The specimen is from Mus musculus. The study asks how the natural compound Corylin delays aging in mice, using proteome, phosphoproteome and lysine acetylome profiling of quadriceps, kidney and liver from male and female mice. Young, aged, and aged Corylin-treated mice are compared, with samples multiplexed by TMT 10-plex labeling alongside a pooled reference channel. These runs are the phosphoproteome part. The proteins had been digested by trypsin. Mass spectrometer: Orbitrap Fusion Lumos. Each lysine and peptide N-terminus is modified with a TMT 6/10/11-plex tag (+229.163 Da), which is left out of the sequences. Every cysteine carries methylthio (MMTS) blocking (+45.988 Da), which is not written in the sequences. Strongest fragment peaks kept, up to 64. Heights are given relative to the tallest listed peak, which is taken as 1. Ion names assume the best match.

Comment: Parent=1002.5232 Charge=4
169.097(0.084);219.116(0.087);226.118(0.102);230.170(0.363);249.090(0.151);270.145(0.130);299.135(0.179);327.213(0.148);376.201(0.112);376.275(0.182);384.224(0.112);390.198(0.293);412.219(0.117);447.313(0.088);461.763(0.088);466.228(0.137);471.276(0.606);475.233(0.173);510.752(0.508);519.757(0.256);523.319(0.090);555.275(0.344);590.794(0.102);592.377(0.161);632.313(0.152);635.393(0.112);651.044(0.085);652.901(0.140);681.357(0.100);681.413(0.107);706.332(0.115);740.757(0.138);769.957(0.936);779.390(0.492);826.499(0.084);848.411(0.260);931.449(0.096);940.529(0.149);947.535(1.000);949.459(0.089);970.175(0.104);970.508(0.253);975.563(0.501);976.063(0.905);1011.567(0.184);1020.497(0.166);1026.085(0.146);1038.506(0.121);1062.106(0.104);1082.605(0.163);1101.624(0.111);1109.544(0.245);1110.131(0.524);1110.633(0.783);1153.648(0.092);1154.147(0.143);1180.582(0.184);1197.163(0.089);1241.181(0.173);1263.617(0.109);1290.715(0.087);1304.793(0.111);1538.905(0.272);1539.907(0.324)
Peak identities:
947.54  y7
769.96  y10²⁺
976.06  y14²⁺+i
1110.63  y17²⁺+i
471.28  b3-H3PO4
1110.13  y17²⁺
975.56  y14²⁺
779.39  b5
230.17  intact tag
1539.91  y10+i
1538.91  y10
848.41  b6-H2O
1109.54  b9
1011.57  b9-H3PO4
1180.58  b10
376.28  y1
299.14  internal PSN
1020.50  b8-H2O
1082.61  b10-H3PO4
592.38  internal PHK
249.09  internal TM(+15.99)
940.53  b8-H3PO4
1026.09  y15²⁺
1154.15  y18²⁺+i
652.90  y8²⁺
270.15  internal PAT
1038.51  b8
412.22  internal PSNI
635.39  y4
1304.79  y8
1101.62  y17-NH3²⁺
1263.62  b11-H2O
681.41  b5-H3PO4
1153.65  y18²⁺
1197.16  y19²⁺
949.46  b7-H2O
447.31  y2
169.10  internal PA
826.50  y11²⁺
Best hit: TAS(+79.97)PLSTAAATM(+15.99)VSSSPATPSNIPHKPSQSTAK [85%] or T(+79.97)ASPLSTAAATM(+15.99)VSSSPATPSNIPHKPSQSTAK [10%]
Calculated mass: 4006.0691 Da
Precursor mass error: -1.3 ppm
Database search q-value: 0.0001
Taxon: Mus musculus
Residues whose order the peaks leave open: T1-L5, S6-A8, T11-S14, P17-A18, P20-N22, P24-H25, P27-Q29, S30-T31